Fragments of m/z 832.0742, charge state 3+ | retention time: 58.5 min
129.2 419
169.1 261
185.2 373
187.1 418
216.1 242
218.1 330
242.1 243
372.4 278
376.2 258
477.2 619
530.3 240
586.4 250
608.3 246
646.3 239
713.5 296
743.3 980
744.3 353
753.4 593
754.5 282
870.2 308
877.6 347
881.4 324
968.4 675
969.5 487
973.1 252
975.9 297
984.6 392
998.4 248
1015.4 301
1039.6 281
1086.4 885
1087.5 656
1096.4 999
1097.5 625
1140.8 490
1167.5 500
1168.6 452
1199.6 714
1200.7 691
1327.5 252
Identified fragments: 218.1 (y2 +AK), 376.2 (y4 +SA), 477.2 (y5 +T), 753.4 (y7 +FE), 881.4 (y8 +Q), 968.4 (y9 +S), 1039.6 (y10 +A), 1096.4 (y11 +G), 1167.5 (y12 +A), 608.3 (y18+++), 646.3 (y19+++ +D), 1140.8 (y22++ +DLD), 1015.4 (b9), 1086.4 (b10 +A), 1199.6 (b11 +L), 1327.5 (b12 +Q), 998.4 (b9-NH3), 187.1 (a2), 530.3 (a5), 754.5 (y7 isotope), 969.5 (y9 isotope), 1087.5 (b10 isotope), 1097.5 (y11 isotope), 1168.6 (y12 isotope)
Leading candidate: LTDLDDRADALQAGASQFETSAAK
Confidence: 0.65
Alternatives: LSELDDRADALQAGASQFETSAAK (0.35)
The evidence is split between these peptides.
Precursor neutral mass: 2493.201 Da

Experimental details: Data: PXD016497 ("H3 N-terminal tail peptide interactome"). The biological source of the sample is Xenopus laevis. Sample details: material: egg extract; extract: biotinylated H3.3 N-terminal tail peptide pull-down, streptavidin beads. Cleavage enzyme: trypsin. The instrument was Orbitrap Fusion, and the fragmentation method was HCD. Fragment tolerance: 0.5 m/z.